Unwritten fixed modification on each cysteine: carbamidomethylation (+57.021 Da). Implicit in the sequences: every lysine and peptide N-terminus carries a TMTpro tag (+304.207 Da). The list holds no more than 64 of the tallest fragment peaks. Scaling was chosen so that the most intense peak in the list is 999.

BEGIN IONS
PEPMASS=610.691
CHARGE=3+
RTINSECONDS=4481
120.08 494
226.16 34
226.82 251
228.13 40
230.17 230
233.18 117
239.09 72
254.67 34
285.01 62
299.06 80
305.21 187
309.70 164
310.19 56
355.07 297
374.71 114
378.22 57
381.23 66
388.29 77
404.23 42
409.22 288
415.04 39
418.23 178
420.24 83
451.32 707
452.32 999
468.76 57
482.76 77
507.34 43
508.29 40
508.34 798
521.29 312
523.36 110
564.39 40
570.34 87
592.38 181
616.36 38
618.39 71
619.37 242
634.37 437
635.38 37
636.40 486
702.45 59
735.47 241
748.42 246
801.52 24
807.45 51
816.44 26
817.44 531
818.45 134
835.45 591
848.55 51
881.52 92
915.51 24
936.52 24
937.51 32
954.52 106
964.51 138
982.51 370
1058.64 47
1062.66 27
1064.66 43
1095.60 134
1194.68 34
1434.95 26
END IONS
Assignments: 451.32 y1, 226.16 y1^2, 508.34 y2, 254.67 y2^2, 636.40 y3, 735.47 y4, 848.55 y5, 420.24 b1, 521.29 b2, 634.37 b3, 748.42 b4, 835.45 b5, 982.51 b6, 1095.60 b7, 1194.68 b8, 618.39 y3-18, 619.37 y3-17, 310.19 y3-17^2, 616.36 b3-18, 817.44 b5-18, 964.51 b6-18, 807.45 a5, 954.52 a6, 228.13 int IN, 120.08 imm F, 305.21 cleaved tag
Best match: DTINSFLVQGK (0.99)
Mods: only the fixed ones
Share of listed intensity explained: 60%
Backbone bonds with an ion: 10 of 10
Observed mass: 1829.051 Da

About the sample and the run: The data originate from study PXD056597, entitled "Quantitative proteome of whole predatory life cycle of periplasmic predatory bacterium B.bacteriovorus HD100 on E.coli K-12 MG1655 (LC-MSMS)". Origin (species): Bdellovibrio bacteriovorus HD100. Digestion was done with trypsin. Acquisition instrument: Orbitrap Fusion Lumos.